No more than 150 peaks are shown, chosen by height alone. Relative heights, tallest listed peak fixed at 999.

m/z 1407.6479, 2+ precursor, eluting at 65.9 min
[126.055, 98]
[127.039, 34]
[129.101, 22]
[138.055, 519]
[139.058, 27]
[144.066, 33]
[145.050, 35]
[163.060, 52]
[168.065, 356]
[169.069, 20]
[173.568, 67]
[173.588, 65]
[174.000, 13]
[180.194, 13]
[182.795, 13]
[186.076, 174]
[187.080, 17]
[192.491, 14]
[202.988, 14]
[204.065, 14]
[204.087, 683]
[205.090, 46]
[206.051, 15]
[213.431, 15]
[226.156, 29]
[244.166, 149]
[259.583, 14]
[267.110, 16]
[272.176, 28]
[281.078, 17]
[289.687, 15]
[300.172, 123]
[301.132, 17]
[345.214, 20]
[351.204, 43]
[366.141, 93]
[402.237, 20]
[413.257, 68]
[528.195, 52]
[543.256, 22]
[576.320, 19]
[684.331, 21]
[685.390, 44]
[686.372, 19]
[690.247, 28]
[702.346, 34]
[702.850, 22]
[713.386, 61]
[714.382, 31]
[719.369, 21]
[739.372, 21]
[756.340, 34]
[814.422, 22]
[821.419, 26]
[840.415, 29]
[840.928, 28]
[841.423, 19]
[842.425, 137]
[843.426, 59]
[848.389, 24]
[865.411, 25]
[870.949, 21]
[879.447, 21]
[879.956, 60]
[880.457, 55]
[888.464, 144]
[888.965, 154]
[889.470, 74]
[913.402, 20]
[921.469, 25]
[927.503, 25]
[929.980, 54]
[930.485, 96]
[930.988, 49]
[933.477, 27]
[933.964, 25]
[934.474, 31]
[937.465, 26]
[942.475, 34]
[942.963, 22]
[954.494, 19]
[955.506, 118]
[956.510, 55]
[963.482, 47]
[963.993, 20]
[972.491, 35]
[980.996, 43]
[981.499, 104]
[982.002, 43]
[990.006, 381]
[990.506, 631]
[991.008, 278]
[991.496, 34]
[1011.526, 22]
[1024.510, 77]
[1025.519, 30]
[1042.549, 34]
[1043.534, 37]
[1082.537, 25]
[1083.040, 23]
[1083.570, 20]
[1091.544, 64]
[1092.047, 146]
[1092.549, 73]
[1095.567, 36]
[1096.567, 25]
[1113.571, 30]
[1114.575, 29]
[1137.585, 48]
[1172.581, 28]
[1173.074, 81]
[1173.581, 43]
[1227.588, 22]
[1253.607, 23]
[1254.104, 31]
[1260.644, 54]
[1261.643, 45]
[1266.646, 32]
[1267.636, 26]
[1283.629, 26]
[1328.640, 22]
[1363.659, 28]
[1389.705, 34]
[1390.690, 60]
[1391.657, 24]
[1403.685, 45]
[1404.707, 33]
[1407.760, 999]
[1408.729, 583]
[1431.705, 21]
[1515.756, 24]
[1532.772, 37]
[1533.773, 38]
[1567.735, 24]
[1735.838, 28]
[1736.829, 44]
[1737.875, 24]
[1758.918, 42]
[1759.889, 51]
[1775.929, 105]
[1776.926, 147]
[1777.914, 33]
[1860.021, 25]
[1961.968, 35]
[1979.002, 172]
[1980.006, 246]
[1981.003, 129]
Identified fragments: 129.101 [y1-H2O], 138.055 [HexNAc fragment oxonium], 139.058 [HexNAc fragment oxonium iso1], 144.066 [HexNAc fragment oxonium], 168.065 [HexNAc-2H2O oxonium], 169.069 [HexNAc-2H2O oxonium iso1], 186.076 [HexNAc-H2O oxonium], 187.080 [HexNAc-H2O oxonium iso1], 204.087 [HexNAc oxonium], 205.090 [HexNAc oxonium iso1], 226.156 [y2-H2O], 244.166 [y2], 267.110 [internal HE], 272.176 [a2], 300.172 [b2], 301.132 [internal YH], 345.214 [y3], 366.141 [HexHexNAc oxonium], 402.237 [y4], 413.257 [b3], 528.195 [Hex2HexNAc oxonium], 543.256 [internal LYHE], 713.386 [b5], 814.422 [a6], 821.419 [y8], 842.425 [b6], 843.426 [b6 iso1], 888.464 [Y0²⁺], 888.965 [Y0²⁺ iso1], 889.470 [Y0²⁺ iso2], 955.506 [b7], 956.510 [b7 iso1], 990.006 [Y1²⁺], 990.506 [Y1²⁺ iso1], 991.008 [Y1²⁺ iso2], 1024.510 [b8-H2O], 1025.519 [b8-H2O iso1], 1042.549 [b8], 1091.544 [Y2²⁺], 1092.047 [Y2²⁺ iso1], 1092.549 [Y2²⁺ iso2], 1095.567 [b9-H2O], 1096.567 [b9-H2O iso1], 1113.571 [b9], 1114.575 [b9 iso1], 1172.581 [Y3²⁺], 1253.607 [Y4²⁺], 1254.104 [Y4²⁺ iso1], 1260.644 [b10], 1261.643 [b10 iso1], 1363.659 [y12], 1431.705 [b12], 1515.756 [b13-NH3], 1532.772 [b13], 1533.773 [b13 iso1], 1775.929 [Y0], 1776.926 [Y0 iso1], 1979.002 [Y1], 1980.006 [Y1 iso1], 1981.003 [Y1 iso2]
Putative peptide: LWLYHELSAFNGTPK plus an N-glycan near 1038 Da; its composition is open
Estimated confidence: 90%
Not ruled out: none in contention
Observed mass: 2813.281 Da

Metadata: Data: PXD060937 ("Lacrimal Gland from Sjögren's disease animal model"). The sample analysed here came from Mus musculus. Sample conditions: material: lacrimal gland; strain: NOR/LtJ (NOD-derived); health: Sjögren's disease model (dry eye); time: 38 weeks of age; extract: urea lysate, S-Trap tryptic digest. Cleavage enzyme: trypsin. Note that the data were acquired on Orbitrap Fusion ETD with HCD fragmentation.